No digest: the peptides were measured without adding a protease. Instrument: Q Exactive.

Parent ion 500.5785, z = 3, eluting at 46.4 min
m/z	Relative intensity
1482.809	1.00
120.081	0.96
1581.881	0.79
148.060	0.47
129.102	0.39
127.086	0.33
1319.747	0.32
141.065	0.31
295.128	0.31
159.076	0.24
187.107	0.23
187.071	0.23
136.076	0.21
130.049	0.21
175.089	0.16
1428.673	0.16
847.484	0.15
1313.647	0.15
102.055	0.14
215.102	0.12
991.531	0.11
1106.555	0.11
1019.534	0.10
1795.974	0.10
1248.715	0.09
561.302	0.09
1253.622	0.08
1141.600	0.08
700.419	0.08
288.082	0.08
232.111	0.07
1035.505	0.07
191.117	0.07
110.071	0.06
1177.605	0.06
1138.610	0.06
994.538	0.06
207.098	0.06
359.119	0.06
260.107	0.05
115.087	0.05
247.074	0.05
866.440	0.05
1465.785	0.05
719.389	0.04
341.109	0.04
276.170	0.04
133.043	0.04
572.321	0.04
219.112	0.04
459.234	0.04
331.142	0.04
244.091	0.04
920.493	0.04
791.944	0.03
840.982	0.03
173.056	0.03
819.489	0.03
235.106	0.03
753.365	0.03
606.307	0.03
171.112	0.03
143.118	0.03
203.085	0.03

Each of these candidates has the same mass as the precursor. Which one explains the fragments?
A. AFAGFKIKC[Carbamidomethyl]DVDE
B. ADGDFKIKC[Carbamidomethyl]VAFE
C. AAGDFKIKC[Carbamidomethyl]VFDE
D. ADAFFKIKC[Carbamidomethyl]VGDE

The answer is B. Matched b and y ions: 3 for A, 12 for B, 2 for C and 4 for D.

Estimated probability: 0.99
Explained peaks: 148.060 = y1, 295.128 = y2, 753.365 = y6, 866.440 = y7, 994.538 = y8, 1141.600 = y9, 1313.647 = y11, 1428.673 = y12, 187.071 = b2, 244.091 = b3, 359.119 = b4, 1035.505 = b9, 130.049 = y1-H2O, 341.109 = b4-H2O, 159.076 = a2, 288.082 = DGD internal, 331.142 = C[Carbamidomethyl]VA internal, 459.234 = KC[Carbamidomethyl]VA internal, 102.055 = Imm-E, 120.081 = Imm-F, 133.043 = Imm-C(cam)